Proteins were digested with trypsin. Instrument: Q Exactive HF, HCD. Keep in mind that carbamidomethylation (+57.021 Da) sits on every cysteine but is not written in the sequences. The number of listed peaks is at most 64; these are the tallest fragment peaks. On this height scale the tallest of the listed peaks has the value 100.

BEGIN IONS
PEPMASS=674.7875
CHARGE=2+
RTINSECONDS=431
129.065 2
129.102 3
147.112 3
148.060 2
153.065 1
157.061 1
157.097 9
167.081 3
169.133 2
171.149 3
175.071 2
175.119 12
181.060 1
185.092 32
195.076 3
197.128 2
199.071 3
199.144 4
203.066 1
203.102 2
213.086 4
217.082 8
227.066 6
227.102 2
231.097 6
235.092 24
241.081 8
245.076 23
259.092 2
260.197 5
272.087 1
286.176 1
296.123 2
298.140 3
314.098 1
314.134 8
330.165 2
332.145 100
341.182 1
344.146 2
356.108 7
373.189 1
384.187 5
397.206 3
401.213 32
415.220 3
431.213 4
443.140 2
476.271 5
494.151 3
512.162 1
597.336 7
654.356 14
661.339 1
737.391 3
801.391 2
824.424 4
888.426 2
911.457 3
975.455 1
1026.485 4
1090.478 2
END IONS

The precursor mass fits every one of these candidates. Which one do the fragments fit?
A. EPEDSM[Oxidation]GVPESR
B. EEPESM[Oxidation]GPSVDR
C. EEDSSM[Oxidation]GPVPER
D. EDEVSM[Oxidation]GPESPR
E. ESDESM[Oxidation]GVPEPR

Answer: C, EEDSSM[Oxidation]GPVPER.

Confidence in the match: high
Identified fragments:
- y1, 175.119
- a2, 231.097
- b2-H2O, 241.081
- b2, 259.092
- b3-H2O, 356.108
- y3-NH3, 384.187
- y3, 401.213
- b4-H2O, 443.140
- y5, 597.336
- y6, 654.356
- y7-CH4SO, 737.391
- y7, 801.391
- y8-CH4SO, 824.424
- y8, 888.426
- y9-CH4SO, 911.457
- y9, 975.455
- y10-CH4SO, 1026.485
- y10, 1090.478